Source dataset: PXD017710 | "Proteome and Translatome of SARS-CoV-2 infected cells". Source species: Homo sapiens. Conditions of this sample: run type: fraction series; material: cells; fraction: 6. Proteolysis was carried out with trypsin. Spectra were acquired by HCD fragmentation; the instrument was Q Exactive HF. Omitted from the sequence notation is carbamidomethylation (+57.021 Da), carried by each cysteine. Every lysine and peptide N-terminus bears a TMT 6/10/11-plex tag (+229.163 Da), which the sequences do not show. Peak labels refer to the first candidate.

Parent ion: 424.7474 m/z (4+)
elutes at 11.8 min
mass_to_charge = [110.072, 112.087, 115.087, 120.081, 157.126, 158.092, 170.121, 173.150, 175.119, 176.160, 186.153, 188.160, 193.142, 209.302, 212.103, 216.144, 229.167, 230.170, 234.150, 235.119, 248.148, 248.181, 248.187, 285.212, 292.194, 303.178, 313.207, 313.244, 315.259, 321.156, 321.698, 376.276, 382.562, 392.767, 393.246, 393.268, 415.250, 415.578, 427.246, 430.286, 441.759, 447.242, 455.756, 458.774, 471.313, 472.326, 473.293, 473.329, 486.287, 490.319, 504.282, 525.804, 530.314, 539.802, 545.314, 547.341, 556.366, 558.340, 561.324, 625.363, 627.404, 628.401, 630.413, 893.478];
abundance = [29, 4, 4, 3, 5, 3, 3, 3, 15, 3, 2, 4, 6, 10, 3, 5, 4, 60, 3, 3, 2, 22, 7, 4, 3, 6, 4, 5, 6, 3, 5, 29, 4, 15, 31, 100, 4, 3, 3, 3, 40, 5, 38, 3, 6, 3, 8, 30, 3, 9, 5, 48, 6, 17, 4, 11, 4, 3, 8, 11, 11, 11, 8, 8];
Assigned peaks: 376.276 -> y_1 +K | 490.319 -> y_2 +N | 547.341 -> y_3 +G | 415.250 -> b_3 +GGA | 486.287 -> b_4 +A | 321.698 -> b_5^2 +R | 427.246 -> b_7^2 +PN | 455.756 -> b_8^2 +G | 504.282 -> b_9^2 +P | 539.802 -> b_10^2 +A | 473.293 -> y_2-NH3 | 530.314 -> y_3-NH3 | 625.363 -> b_5-NH3 | 893.478 -> b_8-NH3 | 447.242 -> b_8-NH3^2 | 112.087 -> imm(R-NH3) | 230.170 -> intact tag
Interpretation: GGAARPNGPAAGNK
P(correct): 0.99
Competing matches: none
Molecular formula: C66[13C]8H124N22[15N]2O21
Theoretical neutral mass: 1694.9582 Da
Matched intensity: 31%
Backbone bonds with an ion: 10 of 13
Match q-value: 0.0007
Protein's organism: Homo sapiens
Order not shown by the fragments: G1-A3, P6-N7